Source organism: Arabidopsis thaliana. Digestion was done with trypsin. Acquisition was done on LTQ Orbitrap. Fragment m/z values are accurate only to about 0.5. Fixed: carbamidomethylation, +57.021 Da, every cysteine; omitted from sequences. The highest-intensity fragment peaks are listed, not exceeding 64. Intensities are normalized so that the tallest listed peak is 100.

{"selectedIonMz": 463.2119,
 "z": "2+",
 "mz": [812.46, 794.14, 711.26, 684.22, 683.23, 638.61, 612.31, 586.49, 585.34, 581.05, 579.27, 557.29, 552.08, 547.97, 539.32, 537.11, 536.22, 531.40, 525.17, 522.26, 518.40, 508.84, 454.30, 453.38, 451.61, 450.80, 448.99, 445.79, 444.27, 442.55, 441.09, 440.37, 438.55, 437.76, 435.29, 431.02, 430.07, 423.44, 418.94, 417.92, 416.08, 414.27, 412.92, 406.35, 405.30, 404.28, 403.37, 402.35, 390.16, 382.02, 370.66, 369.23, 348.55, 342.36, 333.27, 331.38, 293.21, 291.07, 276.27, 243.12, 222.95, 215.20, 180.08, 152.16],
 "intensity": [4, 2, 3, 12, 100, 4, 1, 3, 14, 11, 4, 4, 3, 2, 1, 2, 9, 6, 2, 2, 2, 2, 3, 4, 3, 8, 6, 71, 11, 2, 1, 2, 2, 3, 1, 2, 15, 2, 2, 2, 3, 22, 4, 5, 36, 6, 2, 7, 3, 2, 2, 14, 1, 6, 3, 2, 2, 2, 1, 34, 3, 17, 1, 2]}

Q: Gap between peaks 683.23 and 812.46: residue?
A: The gap equals 129.23 and corresponds to glutamate (E), which has a residue mass of 129.04.

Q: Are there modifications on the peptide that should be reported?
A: Yes, it has phosphorylation on S4.

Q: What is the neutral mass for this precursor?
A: The expression (m/z − 1.00728) × 2 evaluates to 924.409 Da.

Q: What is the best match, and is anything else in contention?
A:
1. LEFS[Phospho]PPR	0.95

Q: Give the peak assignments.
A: {"683.23": "y5+", "243.12": "b2+", "414.27": "precursor-H3PO4++", "215.20": "a2+", "585.34": "y5-H3PO4+", "369.23": "y3+", "684.22": "y5+ isotope", "536.22": "y4+", "812.46": "y6+", "557.29": "b4+", "390.16": "b3+", "586.49": "y5-H3PO4+ isotope", "293.21": "y5-H3PO4++", "537.11": "y4+ isotope"}

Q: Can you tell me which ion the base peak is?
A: The signal at m/z 683.23 is annotated y5+: the last 5 residues (FSPPR), charge 1+.

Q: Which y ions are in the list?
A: y3, y4, y5 and y6.

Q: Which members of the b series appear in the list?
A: b2, b3 and b4.

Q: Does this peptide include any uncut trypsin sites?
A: Missed sites: 0.